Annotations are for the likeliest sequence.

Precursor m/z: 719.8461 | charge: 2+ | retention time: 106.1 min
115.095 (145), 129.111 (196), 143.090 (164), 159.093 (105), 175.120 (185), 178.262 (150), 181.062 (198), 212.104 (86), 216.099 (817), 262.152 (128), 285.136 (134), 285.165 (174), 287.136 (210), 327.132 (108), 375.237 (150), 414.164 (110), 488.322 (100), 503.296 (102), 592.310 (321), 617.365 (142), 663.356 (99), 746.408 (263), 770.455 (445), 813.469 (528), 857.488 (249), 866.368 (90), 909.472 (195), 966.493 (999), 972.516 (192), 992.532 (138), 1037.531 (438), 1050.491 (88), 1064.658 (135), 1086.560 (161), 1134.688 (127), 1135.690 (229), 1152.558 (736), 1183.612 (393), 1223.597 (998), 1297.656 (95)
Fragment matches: 175.120 = y1 +R, 262.152 = y2 +S, 375.237 = y3 +L, 488.322 = y4 +L, 617.365 = y5 +E, 746.408 = y6 +E, 909.472 = y7 +Y, 966.493 = y8 +G, 1037.531 = y9 +A, 1152.558 = y10 +N(deam), 1223.597 = y11 +A, 216.099 = b2 +SQ, 287.136 = b3 +A
First choice: SQAN(deam)AGYEELLSR
Chance of being right: 99%
Modified residues: deamidation on N4 | Elemental formula: C60H95N17O24 | Precursor error: +2.8 ppm | Matched intensity: 52% | Cleavages seen: 11 of 12 | Source protein: Hypothetical conserved protein (RHE_CH03272, Q2K550) | Protein positions: 55-67

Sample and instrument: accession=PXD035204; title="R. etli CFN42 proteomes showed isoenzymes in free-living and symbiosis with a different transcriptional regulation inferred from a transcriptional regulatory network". The sample material stems from Rhizobium etli CFN 42. Recorded for this sample: strain: CFN42; material: bacteroids from root nodules; setting: symbiosis with Phaseolus vulgaris; time: 18 days post-inoculation. Protein digestion was performed with trypsin. Spectra were recorded on LTQ using HCD fragmentation.